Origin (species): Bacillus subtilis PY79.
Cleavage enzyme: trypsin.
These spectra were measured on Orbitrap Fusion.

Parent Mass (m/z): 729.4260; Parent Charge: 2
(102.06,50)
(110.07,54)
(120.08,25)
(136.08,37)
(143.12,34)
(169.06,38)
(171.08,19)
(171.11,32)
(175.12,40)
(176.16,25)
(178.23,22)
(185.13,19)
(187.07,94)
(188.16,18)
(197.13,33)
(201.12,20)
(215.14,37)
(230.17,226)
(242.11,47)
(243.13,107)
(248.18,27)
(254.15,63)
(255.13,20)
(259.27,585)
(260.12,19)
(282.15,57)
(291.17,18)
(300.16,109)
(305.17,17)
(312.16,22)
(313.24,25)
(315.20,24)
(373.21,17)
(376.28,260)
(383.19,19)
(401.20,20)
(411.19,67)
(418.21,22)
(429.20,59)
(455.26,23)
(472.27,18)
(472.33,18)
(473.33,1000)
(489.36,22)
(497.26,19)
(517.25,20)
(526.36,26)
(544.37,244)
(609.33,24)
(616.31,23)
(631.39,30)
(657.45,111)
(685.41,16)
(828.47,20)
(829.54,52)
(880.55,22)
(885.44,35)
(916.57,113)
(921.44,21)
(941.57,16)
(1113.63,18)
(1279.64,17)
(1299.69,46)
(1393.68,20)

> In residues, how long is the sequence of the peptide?
12 amino acid residues.

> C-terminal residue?
Lysine, symbol K.

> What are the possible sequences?
1. EGLEISTALAPK[TMT6plex] [secure, 99%]

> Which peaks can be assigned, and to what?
{"y1 +K[TMT6plex]": 376.28, "y2 +P": 473.33, "y3 +A": 544.37, "y4 +L": 657.45, "y6 +TA": 829.54, "y7 +S": 916.57, "b2 +EG": 187.07, "b3 +L": 300.16, "b4 +E": 429.20, "y3-H2O": 526.36, "b2-H2O": 169.06, "b3-H2O": 282.15, "b4-H2O": 411.19, "a1": 102.06, "a4": 401.20, "GL-CO internal": 143.12, "GL internal": 171.11, "AL internal": 185.13, "IS internal": 201.12, "LE-CO internal": 215.14, "STA-H2O internal": 242.11, "LE internal": 243.13, "STA internal": 260.12, "ISTA internal": 373.21, "intact tag": 230.17}

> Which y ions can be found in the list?
y1, y2, y3, y4, y6 and y7.

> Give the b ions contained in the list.
b2, b3 and b4.

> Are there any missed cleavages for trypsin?
It has none.

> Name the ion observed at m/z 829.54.
Peak m/z 829.54 -> y6: the last 6 residues (TALAPK), charge 1+.